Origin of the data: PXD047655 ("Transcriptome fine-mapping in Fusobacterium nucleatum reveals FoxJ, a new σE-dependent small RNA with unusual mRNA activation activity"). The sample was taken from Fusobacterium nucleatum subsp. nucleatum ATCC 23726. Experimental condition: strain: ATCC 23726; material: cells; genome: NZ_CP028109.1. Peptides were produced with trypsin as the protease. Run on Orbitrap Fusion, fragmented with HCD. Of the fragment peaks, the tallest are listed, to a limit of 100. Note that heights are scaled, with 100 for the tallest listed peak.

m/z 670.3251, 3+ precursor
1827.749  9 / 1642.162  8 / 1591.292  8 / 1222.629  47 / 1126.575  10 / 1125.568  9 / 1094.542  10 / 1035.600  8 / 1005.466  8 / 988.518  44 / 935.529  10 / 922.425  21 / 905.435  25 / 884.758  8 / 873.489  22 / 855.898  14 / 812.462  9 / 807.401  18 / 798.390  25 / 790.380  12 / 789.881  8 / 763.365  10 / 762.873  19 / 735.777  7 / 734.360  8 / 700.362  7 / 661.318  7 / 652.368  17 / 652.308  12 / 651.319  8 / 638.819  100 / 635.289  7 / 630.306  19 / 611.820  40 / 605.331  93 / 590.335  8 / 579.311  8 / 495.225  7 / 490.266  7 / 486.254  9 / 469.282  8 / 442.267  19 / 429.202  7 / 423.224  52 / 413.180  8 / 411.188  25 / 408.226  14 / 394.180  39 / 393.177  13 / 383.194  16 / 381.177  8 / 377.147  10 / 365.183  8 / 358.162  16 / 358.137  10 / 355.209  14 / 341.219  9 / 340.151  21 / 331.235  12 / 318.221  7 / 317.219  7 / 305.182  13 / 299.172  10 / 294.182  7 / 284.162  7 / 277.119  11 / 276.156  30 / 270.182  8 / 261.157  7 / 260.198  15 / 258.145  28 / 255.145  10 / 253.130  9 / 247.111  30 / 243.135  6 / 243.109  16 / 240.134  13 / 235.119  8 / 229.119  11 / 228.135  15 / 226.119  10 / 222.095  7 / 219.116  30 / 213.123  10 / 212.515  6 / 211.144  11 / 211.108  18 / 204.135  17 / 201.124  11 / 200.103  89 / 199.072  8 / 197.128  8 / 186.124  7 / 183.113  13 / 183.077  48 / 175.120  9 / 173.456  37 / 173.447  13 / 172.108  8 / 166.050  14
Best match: AQVDAGNMPHDRQVGQTGK (very strong, 99%)
Modified residues: none; Chemical formula: C81H133N29O29S; Calculated mass: 2007.9545 Da; Bonds covered: 12 of 18; Stretches of unproven order: A1-Q2, N7-M8, R12-V14, G15-Q16, G18-K19
Labelled peaks:
mz,ion
172.11,a2
183.08,b2-NH3
186.12,y2-H2O
200.10,b2
204.14,y2
243.11,internal AGN
299.17,b3
305.18,y3
358.14,internal DAGN
486.25,y9-NH3^2
490.27,y5
611.82,y11^2
700.36,y7-NH3
734.36,y13^2
762.87,y14^2
789.88,y15-NH3^2
790.38,y15-NH3^2 isotope
798.39,y15^2
855.90,y16^2
873.49,y8
905.44,y17^2
988.52,y9
1125.57,y10
1126.58,y10 isotope
1222.63,y11